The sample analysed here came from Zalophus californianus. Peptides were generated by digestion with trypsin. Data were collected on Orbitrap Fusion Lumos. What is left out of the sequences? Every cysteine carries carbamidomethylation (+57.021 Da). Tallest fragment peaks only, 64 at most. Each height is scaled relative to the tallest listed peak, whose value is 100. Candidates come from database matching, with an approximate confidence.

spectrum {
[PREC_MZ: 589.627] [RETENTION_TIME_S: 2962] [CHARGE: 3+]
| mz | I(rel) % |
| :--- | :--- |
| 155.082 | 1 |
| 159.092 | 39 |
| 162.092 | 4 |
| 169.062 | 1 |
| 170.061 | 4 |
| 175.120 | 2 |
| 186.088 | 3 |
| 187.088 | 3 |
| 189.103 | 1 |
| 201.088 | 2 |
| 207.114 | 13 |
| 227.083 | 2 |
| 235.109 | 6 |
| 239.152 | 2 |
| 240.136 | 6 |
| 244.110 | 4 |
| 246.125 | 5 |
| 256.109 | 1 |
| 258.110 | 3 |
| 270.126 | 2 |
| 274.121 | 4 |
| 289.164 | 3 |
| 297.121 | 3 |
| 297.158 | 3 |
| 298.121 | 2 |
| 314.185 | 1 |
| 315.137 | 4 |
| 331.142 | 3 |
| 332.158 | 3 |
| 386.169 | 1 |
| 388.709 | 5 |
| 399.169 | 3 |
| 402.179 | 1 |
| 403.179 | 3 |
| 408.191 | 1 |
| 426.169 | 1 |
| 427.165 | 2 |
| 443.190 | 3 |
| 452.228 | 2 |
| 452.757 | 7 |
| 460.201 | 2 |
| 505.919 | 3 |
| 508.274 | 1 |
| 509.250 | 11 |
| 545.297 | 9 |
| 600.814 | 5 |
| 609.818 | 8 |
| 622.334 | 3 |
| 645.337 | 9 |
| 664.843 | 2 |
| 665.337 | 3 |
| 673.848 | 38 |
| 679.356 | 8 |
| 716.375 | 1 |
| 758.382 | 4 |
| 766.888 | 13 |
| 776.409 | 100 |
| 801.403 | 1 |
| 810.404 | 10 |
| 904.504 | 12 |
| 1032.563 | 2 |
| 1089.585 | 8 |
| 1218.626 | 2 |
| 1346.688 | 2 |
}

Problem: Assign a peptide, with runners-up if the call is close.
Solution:
1. FSWGAEGQKPGLGYGGR - 99%

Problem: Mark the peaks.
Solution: 155.082 int(PG) | 159.092 immonium W | 175.120 y1+ | 186.088 int(GQ) | 201.088 int(AE) | 207.114 a2+ | 235.109 b2+ | 244.110 int(WG) | 246.125 int(SW-CO) | 256.109 int(SW-H2O) | 258.110 int(GAE) | 274.121 int(SW) | 289.164 y3+ | 314.185 int(GQK) | 331.142 int(SWG) | 386.169 int(AEGQ) | 388.709 y8++ | 402.179 int(SWGA) | 403.179 b3-H2O+ | 452.228 y4+ | 452.757 y9++ | 460.201 b4-H2O+ | 508.274 y10-NH3++ | 509.250 y5+ | 545.297 y11++ | 600.814 y12-H2O++ | 609.818 y12++ | 622.334 y6+ | 645.337 y13++ | 664.843 y14-H2O++ | 665.337 y14-NH3++ | 673.848 y14++ | 679.356 y7+ | 758.382 y15-NH3++ | 766.888 y15++ | 776.409 y8+ | 801.403 y16-H2O++ | 810.404 y16++ | 904.504 y9+ | 1032.563 y10+ | 1089.585 y11+ | 1218.626 y12+ | 1346.688 y14+

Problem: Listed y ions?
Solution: y1, y3, y4, y5, y6, y7, y8, y9, y10, y11, y12, y13, y14, y15 and y16.

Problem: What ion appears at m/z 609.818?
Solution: The m/z 609.818 peak is y12++, meaning the last 12 residues (EGQKPGLGYGGR), charge 2+.